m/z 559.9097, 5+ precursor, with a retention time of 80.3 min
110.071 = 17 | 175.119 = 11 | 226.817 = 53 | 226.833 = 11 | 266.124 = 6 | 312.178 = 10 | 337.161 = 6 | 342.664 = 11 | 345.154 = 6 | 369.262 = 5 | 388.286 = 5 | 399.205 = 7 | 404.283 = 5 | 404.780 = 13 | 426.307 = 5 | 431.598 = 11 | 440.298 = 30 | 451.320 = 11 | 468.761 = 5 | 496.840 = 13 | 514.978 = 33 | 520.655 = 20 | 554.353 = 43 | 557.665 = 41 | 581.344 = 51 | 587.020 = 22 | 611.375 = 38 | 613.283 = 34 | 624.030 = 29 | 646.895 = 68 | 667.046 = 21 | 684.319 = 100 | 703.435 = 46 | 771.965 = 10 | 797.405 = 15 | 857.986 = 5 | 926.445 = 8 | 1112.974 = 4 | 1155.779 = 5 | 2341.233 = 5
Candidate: (tmtpro)-K(tmtpro)AAIDNAIHQAQELAN(-nh3)GFHR
How sure: likely
Precursor neutral mass: 2794.512 Da
Fragment assignments:
Imm-H 110.071
y1 175.119
internal-HQ 266.124
y2 312.178
internal-HQA 337.161
y6++ 342.664
b1++ 369.262
y7++ 399.205
b2++ 404.780
b3++ 440.298
b4++ 496.840
b9+++ 514.978
b5++ 554.353
b10+++ 557.665
b11+++ 581.344
b6++ 611.375
y5 613.283
b12+++ 624.030
b7++ 646.895
b13+++ 667.046
y6 684.319
b8++ 703.435
b9++ 771.965
y7 797.405
y8 926.445

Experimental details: Protein cleavage by trypsin. Data were collected on Orbitrap Fusion Lumos.